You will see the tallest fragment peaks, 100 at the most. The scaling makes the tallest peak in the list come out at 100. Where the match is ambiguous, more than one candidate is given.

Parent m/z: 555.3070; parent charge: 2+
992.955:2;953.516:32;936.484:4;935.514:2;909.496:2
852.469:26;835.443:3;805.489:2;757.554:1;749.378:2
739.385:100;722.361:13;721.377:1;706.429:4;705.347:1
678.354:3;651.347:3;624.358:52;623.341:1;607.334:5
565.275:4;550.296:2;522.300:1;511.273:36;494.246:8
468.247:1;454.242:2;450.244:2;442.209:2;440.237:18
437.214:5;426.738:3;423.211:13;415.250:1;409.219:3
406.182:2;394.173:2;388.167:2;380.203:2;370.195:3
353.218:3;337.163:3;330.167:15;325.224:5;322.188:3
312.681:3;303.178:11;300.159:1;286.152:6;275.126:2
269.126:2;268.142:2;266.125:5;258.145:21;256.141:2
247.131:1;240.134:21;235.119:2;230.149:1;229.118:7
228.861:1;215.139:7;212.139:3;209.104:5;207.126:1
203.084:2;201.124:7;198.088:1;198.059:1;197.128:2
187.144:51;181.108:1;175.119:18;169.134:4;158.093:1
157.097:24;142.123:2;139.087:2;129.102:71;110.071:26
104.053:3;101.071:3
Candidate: GVTIDIAHQR
How sure: confident
Modified residues: none
Molecular formula: C47H80N16O15
Monoisotopic mass: 1108.5989 Da
Mass error: +0.5 ppm
Matched intensity: 89%
Bond coverage: 8 of 9
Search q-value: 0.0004
Source protein: Elongation factor 1-alpha (tef1a2, D4GWR0)
Residues: 69-78
Species: Haloferax volcanii
Precursor neutral mass: 1108.599 Da
Residues the ladder does not order: G1-V2
Fragment annotation: 739.385 is y6 | 129.102 is a2 | 624.358 is y5 | 187.144 is internal TI-CO | 511.273 is y4 | 953.516 is y8 | 110.071 is immonium H | 852.469 is y7 | 157.097 is b2 | 240.134 is b3-H2O | 258.145 is b3 | 175.119 is y1 | 440.237 is y3 | 330.167 is internal TID | 423.211 is y3-NH3 | 722.361 is y6-NH3 | 303.178 is y2 | 494.246 is y4-NH3 | 201.124 is internal VT | 215.139 is internal TI | 229.118 is internal ID | 286.152 is y2-NH3 | 209.104 is internal AH | 607.334 is y5-NH3 | 266.125 is internal HQ | 437.214 is internal DIAH | 936.484 is y8-NH3 | 322.188 is internal IAH | 312.681 is y5 2+ | 370.195 is y6 2+ | 101.071 is immonium Q | 337.163 is internal AHQ | 835.443 is y7-NH3 | 353.218 is b4-H2O | 426.738 is y7 2+ | 139.087 is b2-H2O | 935.514 is y8-H2O | 450.244 is internal IAHQ | 197.128 is internal TI-H2O | 181.108 is internal AH-CO | 721.377 is y6-H2O | 158.093 is y1-NH3 | 468.247 is b9 2+ | 230.149 is a3

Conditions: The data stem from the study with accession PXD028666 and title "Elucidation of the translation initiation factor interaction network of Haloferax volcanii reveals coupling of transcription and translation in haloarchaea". In terms of species, the sample is from Haloferax volcanii. Nickel-chelating Sepharose affinity eluates dialyzed, trypsin digested, C18 desalted; nanoLC on 50 cm C18 column, Orbitrap Velos Pro, data-dependent CID or HCD MS/MS; Proteome Discoverer SEQUEST search. Sample conditions: material: cytoplasmic extract, nickel affinity eluate; extract: His6-tag co-affinity isolation, tryptic digest. Proteins were cut into peptides with trypsin. Fragmentation: HCD; instrument: LTQ Orbitrap Velos.